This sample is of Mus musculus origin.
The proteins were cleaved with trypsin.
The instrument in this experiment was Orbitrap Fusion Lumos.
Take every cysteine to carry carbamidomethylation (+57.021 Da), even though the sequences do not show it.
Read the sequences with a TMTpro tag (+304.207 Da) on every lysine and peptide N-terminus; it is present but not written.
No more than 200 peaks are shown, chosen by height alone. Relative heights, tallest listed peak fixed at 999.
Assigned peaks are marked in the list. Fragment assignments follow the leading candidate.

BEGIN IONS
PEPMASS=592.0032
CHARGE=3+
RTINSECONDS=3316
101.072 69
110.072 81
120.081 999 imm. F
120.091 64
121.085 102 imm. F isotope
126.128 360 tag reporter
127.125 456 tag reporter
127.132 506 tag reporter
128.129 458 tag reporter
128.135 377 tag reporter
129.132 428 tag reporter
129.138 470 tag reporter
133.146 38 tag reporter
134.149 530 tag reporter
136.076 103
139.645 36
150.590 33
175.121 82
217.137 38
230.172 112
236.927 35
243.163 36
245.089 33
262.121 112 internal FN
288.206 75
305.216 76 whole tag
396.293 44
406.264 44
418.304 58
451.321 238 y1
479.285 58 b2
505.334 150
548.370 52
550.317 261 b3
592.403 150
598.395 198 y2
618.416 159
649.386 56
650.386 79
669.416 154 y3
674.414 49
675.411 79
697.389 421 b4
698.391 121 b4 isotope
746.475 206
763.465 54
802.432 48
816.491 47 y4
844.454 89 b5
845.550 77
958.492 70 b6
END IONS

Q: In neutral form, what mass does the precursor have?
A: Using (m/z − 1.00728) × 3, the mass is 1772.988 Da.

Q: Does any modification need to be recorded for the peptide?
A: The answer is no.

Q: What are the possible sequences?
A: SSAFFNFAFK - high, 99%

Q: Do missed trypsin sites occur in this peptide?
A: No missed sites.